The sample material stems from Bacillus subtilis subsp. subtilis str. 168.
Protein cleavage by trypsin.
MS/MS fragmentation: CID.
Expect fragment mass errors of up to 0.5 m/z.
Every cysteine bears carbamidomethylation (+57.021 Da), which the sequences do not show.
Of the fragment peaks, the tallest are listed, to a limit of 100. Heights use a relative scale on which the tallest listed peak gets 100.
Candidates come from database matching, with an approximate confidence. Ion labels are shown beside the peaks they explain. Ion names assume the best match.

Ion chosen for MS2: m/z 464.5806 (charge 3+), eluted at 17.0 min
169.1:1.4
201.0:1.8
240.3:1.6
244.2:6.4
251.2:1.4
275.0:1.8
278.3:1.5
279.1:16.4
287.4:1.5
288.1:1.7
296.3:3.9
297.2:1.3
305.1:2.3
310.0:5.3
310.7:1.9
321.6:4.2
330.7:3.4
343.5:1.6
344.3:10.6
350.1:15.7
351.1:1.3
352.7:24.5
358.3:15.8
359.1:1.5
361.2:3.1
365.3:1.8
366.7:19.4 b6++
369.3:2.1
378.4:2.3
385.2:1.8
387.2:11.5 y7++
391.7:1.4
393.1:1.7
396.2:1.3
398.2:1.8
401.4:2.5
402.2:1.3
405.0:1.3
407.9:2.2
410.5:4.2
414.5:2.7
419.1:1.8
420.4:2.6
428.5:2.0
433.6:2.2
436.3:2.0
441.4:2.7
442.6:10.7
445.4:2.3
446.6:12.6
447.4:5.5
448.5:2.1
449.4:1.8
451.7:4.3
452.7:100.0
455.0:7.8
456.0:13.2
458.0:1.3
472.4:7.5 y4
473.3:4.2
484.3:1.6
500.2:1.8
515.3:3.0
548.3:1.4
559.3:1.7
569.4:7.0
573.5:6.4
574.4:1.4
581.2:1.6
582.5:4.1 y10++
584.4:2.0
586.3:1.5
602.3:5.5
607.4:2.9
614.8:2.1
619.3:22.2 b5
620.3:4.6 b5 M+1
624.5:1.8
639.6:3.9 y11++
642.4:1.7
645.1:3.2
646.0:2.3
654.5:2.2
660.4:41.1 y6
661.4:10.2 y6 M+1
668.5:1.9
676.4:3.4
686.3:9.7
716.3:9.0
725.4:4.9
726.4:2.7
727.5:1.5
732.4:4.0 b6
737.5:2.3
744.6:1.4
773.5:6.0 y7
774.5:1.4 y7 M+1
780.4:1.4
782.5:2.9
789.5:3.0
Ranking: {"NNRYAISTPVEK": "99%"}
Modifications: none; Formula: C60H98N18O20; Calculated monoisotopic mass: 1390.7205 Da; Bond coverage: 5 of 11; Stretches of unproven order: R3-A5, S7-T8, P9-K12